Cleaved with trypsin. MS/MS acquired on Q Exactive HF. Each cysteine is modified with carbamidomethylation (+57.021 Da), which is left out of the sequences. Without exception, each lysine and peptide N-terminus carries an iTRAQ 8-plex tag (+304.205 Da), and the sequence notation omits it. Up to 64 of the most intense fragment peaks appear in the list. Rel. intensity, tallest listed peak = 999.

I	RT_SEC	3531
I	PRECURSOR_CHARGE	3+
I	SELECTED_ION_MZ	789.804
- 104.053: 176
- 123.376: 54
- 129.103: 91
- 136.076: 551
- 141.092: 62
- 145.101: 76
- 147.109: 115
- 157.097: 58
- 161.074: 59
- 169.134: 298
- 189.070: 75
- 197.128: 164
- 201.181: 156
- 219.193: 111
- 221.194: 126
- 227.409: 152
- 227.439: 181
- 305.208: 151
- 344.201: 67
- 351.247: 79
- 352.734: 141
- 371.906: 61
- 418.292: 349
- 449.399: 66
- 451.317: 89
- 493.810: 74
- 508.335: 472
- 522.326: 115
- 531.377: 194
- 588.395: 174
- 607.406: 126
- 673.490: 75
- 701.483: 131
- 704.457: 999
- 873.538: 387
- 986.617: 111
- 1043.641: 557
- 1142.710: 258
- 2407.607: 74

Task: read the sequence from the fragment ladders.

The precursor ion at m/z 789.804 carries charge 3+, so its neutral mass is 2366.390 Da.

y ions: C-terminus first, starting mass water plus a proton (19.018):
y1 451.317: +432.299 = K(+304.21)
y2 508.335: +57.018 = G
y3 607.406: +99.071 = V
y4 704.457: +97.051 = P
What remains between the final y ion and the whole peptide (MH+)? 1662.94 = an unassigned stretch

From a start of one proton (1.007), the b ions read from the N-terminal end:
b1 418.292: +417.285 = L/I with the terminal +304.21
b2 531.377: +113.085 = L/I
b3 588.395: +57.018 = G
b4 701.483: +113.088 = L/I
b6 873.538: +172.055 = perhaps D + G (order unknown)
b7 986.617: +113.079 = L/I
b8 1043.641: +57.024 = G
b9 1142.710: +99.069 = V

Given the precursor mass, the b ion at 1142.710 and the y ion at 704.457 break bonds that are 521.24 apart: an unassigned stretch

So far the sequence reads LLGL[172.055 Da]LGV[521.24 Da]PVGK, with masses in place of the unread parts. L = Leu or Ile.

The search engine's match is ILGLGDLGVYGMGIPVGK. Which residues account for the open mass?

Gap 172.055 -> GD (172.048)
Gap 521.24 -> YGMGI (521.231)
The whole peptide comes to 2366.386 Da, against 2366.390 measured.

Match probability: 0.99
Fragment ions: 104.05: imm. M, 129.10: int(GV-28), 136.08: imm. Y, 157.10: int(GV), 161.07: int(GM-28), 169.13: int(PV-28), 189.07: int(GM), 197.13: int(PV), 352.73: y4^2, 418.29: b1, 451.32: y1, 508.34: y2, 531.38: b2, 588.40: b3, 607.41: y3, 673.49: a4, 701.48: b4, 704.46: y4, 873.54: b6, 986.62: b7, 1043.64: b8, 1142.71: b9